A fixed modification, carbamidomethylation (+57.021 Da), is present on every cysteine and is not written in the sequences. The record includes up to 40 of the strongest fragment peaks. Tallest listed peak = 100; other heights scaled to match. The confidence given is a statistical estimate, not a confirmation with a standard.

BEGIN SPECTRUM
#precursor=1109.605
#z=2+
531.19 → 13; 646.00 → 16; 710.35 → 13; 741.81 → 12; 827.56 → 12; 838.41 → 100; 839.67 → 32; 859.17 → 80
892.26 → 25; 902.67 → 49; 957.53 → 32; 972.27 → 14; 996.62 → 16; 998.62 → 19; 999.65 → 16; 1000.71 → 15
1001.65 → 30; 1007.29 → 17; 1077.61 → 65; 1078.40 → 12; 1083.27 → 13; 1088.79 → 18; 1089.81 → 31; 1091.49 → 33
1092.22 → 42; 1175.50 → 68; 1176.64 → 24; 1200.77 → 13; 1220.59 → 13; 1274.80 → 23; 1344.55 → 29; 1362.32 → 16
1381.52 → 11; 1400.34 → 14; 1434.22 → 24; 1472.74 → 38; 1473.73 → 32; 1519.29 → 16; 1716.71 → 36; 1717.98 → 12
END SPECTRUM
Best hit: LLSTSPM[Oxidation]PTVSSYPPLAISLK - 99%
Mods: oxidation on M7
Theoretical neutral mass: 2217.1967 Da
Cleavages seen: 10 of 20
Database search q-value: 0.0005
From protein: Homeobox protein cut-like 1 (CUX1, P39880)
Location: 745-765
Protein's organism: Homo sapiens
Precursor neutral mass: 2217.195 Da
Stretches of unproven order: S3-T4, P6-M7, P8-T9, P14-L16, A17-K21
Peak identities: 531.19 y5+, 838.41 y8+, 859.17 y16++, 902.67 y17++, 996.62 y19++, 1001.65 y9+, 1088.79 y10+, 1175.50 y11+, 1176.64 y11+ M+1, 1274.80 y12+, 1472.74 y14+, 1473.73 y14+ M+1, 1716.71 y16+

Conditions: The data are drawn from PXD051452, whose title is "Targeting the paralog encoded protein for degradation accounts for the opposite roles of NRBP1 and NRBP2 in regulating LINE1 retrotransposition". The sample material stems from Homo sapiens. Sample conditions: strain: MCF-7; material: cells; extract: immunoprecipitate, in-gel trypsin digest. Digestion of the proteins employed trypsin. Expect fragment mass errors of up to 0.5 m/z.